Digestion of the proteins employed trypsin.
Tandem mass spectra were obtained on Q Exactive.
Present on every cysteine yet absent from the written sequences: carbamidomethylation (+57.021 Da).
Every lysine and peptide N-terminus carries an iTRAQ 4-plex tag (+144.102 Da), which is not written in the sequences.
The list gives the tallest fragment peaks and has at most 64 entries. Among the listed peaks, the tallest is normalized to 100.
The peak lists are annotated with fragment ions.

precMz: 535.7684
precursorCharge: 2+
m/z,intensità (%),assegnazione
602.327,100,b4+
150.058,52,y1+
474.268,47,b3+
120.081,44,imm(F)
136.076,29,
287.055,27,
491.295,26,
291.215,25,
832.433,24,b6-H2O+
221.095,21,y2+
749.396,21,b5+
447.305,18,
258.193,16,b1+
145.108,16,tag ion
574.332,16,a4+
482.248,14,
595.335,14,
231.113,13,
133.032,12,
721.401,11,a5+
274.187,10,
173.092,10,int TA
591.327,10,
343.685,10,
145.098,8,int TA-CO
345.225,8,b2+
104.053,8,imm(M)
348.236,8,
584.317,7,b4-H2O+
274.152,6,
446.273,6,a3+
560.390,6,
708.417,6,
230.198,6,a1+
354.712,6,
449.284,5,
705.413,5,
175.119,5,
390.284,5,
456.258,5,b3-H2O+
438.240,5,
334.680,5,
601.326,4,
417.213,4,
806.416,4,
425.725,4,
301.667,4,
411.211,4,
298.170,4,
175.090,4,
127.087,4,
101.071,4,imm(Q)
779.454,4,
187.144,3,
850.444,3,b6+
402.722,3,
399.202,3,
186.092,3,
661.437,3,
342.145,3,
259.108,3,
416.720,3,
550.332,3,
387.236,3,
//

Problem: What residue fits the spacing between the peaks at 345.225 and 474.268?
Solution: Peak-to-peak difference 129.043; matches glutamate (E), residue mass 129.043.

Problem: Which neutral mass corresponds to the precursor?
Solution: In daltons, 1069.522, from (m/z − 1.00728) × 2.

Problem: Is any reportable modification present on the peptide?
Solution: No, none.

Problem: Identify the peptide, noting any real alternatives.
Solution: ISEQFTAM (prob. 99%)

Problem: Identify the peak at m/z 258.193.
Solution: Peak at m/z 258.193, assigned b1+: the first residue (I), charge 1+.

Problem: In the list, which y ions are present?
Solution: y1 and y2.

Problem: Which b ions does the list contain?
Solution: b1, b2, b3, b4, b5 and b6.